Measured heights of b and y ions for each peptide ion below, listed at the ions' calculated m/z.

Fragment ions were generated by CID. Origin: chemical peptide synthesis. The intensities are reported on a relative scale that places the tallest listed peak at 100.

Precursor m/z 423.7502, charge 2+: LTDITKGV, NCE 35
632.361 (int. 100.0) [y(6)]
215.139 (int. 34.3) [b(2)]
404.250 (int. 17.2) [y(4)]
517.334 (int. 13.0) [y(5)]
733.409 (int. 11.1) [y(7)]
330.166 (int. 10.5) [b(3)]
672.393 (int. 6.1) [b(6)]
443.250 (int. 5.2) [b(4)]
175.108 (int. 4.4) [y(2)]
303.203 (int. 3.6) [y(3)]
729.414 (int. 3.4) [b(7)]
544.298 (int. 3.3) [b(5)]
367.208 (int. 1.7) [y(7)++]
365.211 (int. 1.3) [b(7)++]
316.684 (int. 0.7) [y(6)++]
336.700 (int. 0.5) [b(6)++]
259.171 (int. 0.1) [y(5)++]

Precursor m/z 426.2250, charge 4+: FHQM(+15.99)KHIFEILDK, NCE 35
607.792 (int. 100.0) [b(9)++]
405.531 (int. 67.3) [b(9)+++]
375.224 (int. 63.1) [y(3)]
664.334 (int. 34.8) [b(10)++]
518.941 (int. 32.9) [y(12)+++]
519.262 (int. 32.9) [b(12)+++]
362.517 (int. 30.4) [b(8)+++]
488.308 (int. 30.3) [y(4)]
617.350 (int. 28.2) [y(5)]
469.737 (int. 19.9) [b(7)++]
262.140 (int. 16.8) [y(2)]
543.271 (int. 16.6) [b(8)++]
413.193 (int. 15.7) [b(3)]
413.195 (int. 15.7) [b(6)++]
147.113 (int. 14.4) [y(1)]
285.135 (int. 9.6) [b(2)]
382.713 (int. 9.5) [y(6)++]
443.225 (int. 8.5) [b(10)+++]
244.658 (int. 7.6) [y(4)++]
507.785 (int. 5.4) [y(8)++]
381.557 (int. 5.0) [y(9)+++]
188.116 (int. 3.7) [y(3)++]
313.494 (int. 3.5) [b(7)+++]
560.229 (int. 3.4) [b(4)]
688.324 (int. 3.0) [b(5)]
720.876 (int. 2.8) [b(11)++]
439.255 (int. 2.7) [y(7)++]
309.179 (int. 2.3) [y(5)++]
764.419 (int. 2.2) [y(6)]
207.100 (int. 1.1) [b(3)++]
230.113 (int. 1.0) [b(5)+++]
571.832 (int. 0.9) [y(9)++]
709.379 (int. 0.9) [y(11)++]
430.569 (int. 0.8) [y(10)+++]
645.350 (int. 0.6) [y(10)++]
143.071 (int. 0.5) [b(2)++]
825.382 (int. 0.2) [b(6)]
877.503 (int. 0.1) [y(7)]

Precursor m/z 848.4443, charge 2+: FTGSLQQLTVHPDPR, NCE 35
1424.717 (int. 100.0) [b(13)]
272.172 (int. 36.9) [y(2)]
1212.637 (int. 20.3) [b(11)]
621.310 (int. 18.9) [y(5)]
821.426 (int. 9.1) [y(7)]
484.251 (int. 6.5) [y(4)]
1075.578 (int. 5.6) [b(10)]
720.379 (int. 4.8) [y(6)]
934.510 (int. 4.7) [y(8)]
1190.628 (int. 3.3) [y(10)]
1062.569 (int. 3.2) [y(9)]
652.359 (int. 2.6) [y(11)++]
762.378 (int. 2.3) [b(7)]
724.386 (int. 2.0) [y(13)++]
1521.770 (int. 2.0) [b(14)]
774.910 (int. 1.5) [y(14)++]
634.320 (int. 1.3) [b(6)]
875.462 (int. 1.2) [b(8)]
761.388 (int. 1.2) [b(14)++]
506.261 (int. 1.2) [b(5)]
387.199 (int. 1.2) [y(3)]
1548.813 (int. 1.1) [y(14)]
655.349 (int. 1.0) [b(12)++]
976.510 (int. 0.7) [b(9)]
411.217 (int. 0.6) [y(7)++]
1309.690 (int. 0.5) [b(12)]
595.817 (int. 0.5) [y(10)++]
1303.712 (int. 0.3) [y(11)]
393.177 (int. 0.2) [b(4)]
1447.765 (int. 0.1) [y(13)]

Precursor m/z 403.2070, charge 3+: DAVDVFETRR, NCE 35
511.275 (int. 100.0) [y(8)++]
461.741 (int. 67.0) [y(7)++]
187.071 (int. 13.0) [b(2)]
354.693 (int. 6.2) [y(5)++]
286.140 (int. 4.1) [b(3)]
546.793 (int. 1.1) [y(9)++]
175.119 (int. 1.0) [y(1)]
647.304 (int. 0.8) [b(6)]
216.638 (int. 0.8) [y(3)++]
517.251 (int. 0.5) [b(9)++]
281.159 (int. 0.4) [y(4)++]
500.235 (int. 0.4) [b(5)]
404.227 (int. 0.4) [y(6)++]
561.310 (int. 0.3) [y(4)]
432.268 (int. 0.2) [y(3)]
331.220 (int. 0.1) [y(2)]
708.379 (int. 0.1) [y(5)]
776.346 (int. 0.1) [b(7)]
166.114 (int. 0.1) [y(2)++]
877.394 (int. 0.1) [b(8)]
807.447 (int. 0.1) [y(6)]
1033.495 (int. 0.1) [b(9)]

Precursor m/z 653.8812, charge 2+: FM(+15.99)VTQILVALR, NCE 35
1012.651 (int. 100.0) [y(9)]
359.240 (int. 97.8) [y(3)]
913.583 (int. 85.3) [y(8)]
458.309 (int. 68.8) [y(4)]
571.393 (int. 58.7) [y(5)]
948.522 (int. 56.6) [b(8)]
295.111 (int. 50.0) [b(2)]
812.535 (int. 40.6) [y(7)]
684.477 (int. 38.5) [y(6)]
849.454 (int. 34.7) [b(7)]
623.286 (int. 28.3) [b(5)]
394.180 (int. 26.0) [b(3)]
495.227 (int. 25.4) [b(4)]
736.370 (int. 25.2) [b(6)]
288.203 (int. 21.5) [y(2)]
1019.559 (int. 17.2) [b(9)]
1132.643 (int. 14.1) [b(10)]
580.347 (int. 12.9) [y(10)++]
1159.687 (int. 2.6) [y(10)]
457.295 (int. 2.6) [y(8)++]
286.200 (int. 1.7) [y(5)++]

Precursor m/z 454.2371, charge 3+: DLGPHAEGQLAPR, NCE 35
566.797 (int. 100.0) [y(11)++]
509.751 (int. 44.9) [b(10)++]
343.209 (int. 43.8) [y(3)]
229.118 (int. 30.3) [b(2)]
272.172 (int. 19.1) [y(2)]
545.270 (int. 17.0) [b(11)++]
905.411 (int. 11.9) [b(9)]
538.286 (int. 11.1) [y(10)++]
489.759 (int. 5.2) [y(9)++]
720.331 (int. 3.6) [b(7)]
175.119 (int. 3.3) [y(1)]
286.140 (int. 3.1) [b(3)]
777.353 (int. 2.6) [b(8)]
321.190 (int. 2.6) [y(6)++]
421.230 (int. 2.5) [y(8)++]
389.180 (int. 2.3) [b(8)++]
292.679 (int. 2.1) [y(5)++]
360.669 (int. 1.4) [b(7)++]
641.373 (int. 1.2) [y(6)]
520.251 (int. 1.1) [b(5)]
584.352 (int. 0.9) [y(5)]
591.289 (int. 0.8) [b(6)]
296.148 (int. 0.7) [b(6)++]
456.293 (int. 0.7) [y(4)]
385.711 (int. 0.7) [y(7)++]
623.339 (int. 0.6) [y(12)++]
383.193 (int. 0.4) [b(4)]
593.796 (int. 0.3) [b(12)++]
1018.495 (int. 0.3) [b(10)]
172.108 (int. 0.3) [y(3)++]
841.453 (int. 0.2) [y(8)]
770.416 (int. 0.1) [y(7)]

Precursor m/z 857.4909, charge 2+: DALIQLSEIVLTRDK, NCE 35
1060.600 (int. 100.0) [y(9)]
799.977 (int. 65.3) [y(14)++]
1173.684 (int. 62.1) [y(10)]
1301.742 (int. 57.4) [y(11)]
632.373 (int. 46.6) [y(5)]
707.917 (int. 42.9) [y(12)++]
731.441 (int. 41.5) [y(6)]
844.525 (int. 29.7) [y(7)]
973.568 (int. 29.4) [y(8)]
519.289 (int. 24.1) [y(4)]
300.155 (int. 21.0) [b(3)]
651.375 (int. 17.4) [y(11)++]
764.459 (int. 14.7) [y(13)++]
983.541 (int. 14.2) [b(9)]
654.382 (int. 13.5) [b(6)]
413.239 (int. 11.6) [b(4)]
1082.609 (int. 11.4) [b(10)]
1414.826 (int. 10.4) [y(12)]
1567.869 (int. 9.9) [b(14)]
418.241 (int. 9.8) [y(3)]
541.298 (int. 9.1) [b(5)]
1452.842 (int. 8.2) [b(13)]
870.457 (int. 7.9) [b(8)]
741.414 (int. 4.7) [b(7)]
1195.693 (int. 3.7) [b(11)]
587.346 (int. 2.6) [y(10)++]
262.140 (int. 1.9) [y(2)]
1296.741 (int. 1.5) [b(12)]
784.438 (int. 1.3) [b(14)++]
487.287 (int. 0.8) [y(8)++]
422.766 (int. 0.5) [y(7)++]
1527.911 (int. 0.3) [y(13)]

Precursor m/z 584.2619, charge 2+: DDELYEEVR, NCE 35
695.336 (int. 100.0) [y(5)]
473.188 (int. 48.4) [b(4)]
532.273 (int. 44.2) [y(4)]
808.420 (int. 28.4) [y(6)]
360.104 (int. 27.6) [b(3)]
636.251 (int. 26.5) [b(5)]
403.230 (int. 16.2) [y(3)]
937.463 (int. 13.2) [y(7)]
993.405 (int. 13.0) [b(8)]
231.061 (int. 10.1) [b(2)]
765.294 (int. 9.7) [b(6)]
274.187 (int. 9.4) [y(2)]
894.336 (int. 7.2) [b(7)]
469.235 (int. 6.7) [y(7)++]
175.119 (int. 4.4) [y(1)]
526.748 (int. 1.0) [y(8)++]
348.172 (int. 1.0) [y(5)++]

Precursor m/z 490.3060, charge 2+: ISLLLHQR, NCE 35
553.320 (int. 100.0) [y(4)]
440.236 (int. 92.1) [y(3)]
433.764 (int. 90.3) [y(7)++]
390.248 (int. 78.3) [y(6)++]
666.405 (int. 60.6) [y(5)]
303.178 (int. 30.2) [y(2)]
779.489 (int. 27.0) [y(6)]
314.207 (int. 24.4) [b(3)]
427.292 (int. 23.2) [b(4)]
677.434 (int. 21.0) [b(6)]
333.706 (int. 14.2) [y(5)++]
866.521 (int. 11.8) [y(7)]
201.123 (int. 9.2) [b(2)]
805.493 (int. 7.2) [b(7)]
540.376 (int. 6.6) [b(5)]
175.119 (int. 5.9) [y(1)]
277.164 (int. 5.4) [y(4)++]
403.250 (int. 0.8) [b(7)++]
339.221 (int. 0.3) [b(6)++]

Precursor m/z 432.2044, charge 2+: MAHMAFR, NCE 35
331.166 (int. 100.0) [y(5)++]
524.265 (int. 23.2) [y(4)]
340.144 (int. 11.5) [b(3)]
393.224 (int. 11.4) [y(3)]
366.684 (int. 9.6) [y(6)++]
661.324 (int. 9.4) [y(5)]
322.187 (int. 4.3) [y(2)]
732.361 (int. 3.9) [y(6)]
471.184 (int. 3.0) [b(4)]
175.119 (int. 2.7) [y(1)]
203.085 (int. 1.6) [b(2)]
542.221 (int. 1.5) [b(5)]
689.290 (int. 1.5) [b(6)]
262.636 (int. 0.2) [y(4)++]

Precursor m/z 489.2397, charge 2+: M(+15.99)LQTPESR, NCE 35
717.353 (int. 100.0) [y(6)]
589.294 (int. 99.0) [y(5)]
262.151 (int. 48.5) [y(2)]
389.185 (int. 47.2) [b(3)]
261.127 (int. 39.8) [b(2)]
716.328 (int. 6.8) [b(6)]
830.437 (int. 5.5) [y(7)]
244.627 (int. 5.3) [y(4)++]
359.180 (int. 3.2) [y(6)++]
175.119 (int. 3.0) [y(1)]
391.194 (int. 2.6) [y(3)]
803.360 (int. 1.3) [b(7)]
587.286 (int. 0.4) [b(5)]
295.151 (int. 0.4) [y(5)++]
415.722 (int. 0.3) [y(7)++]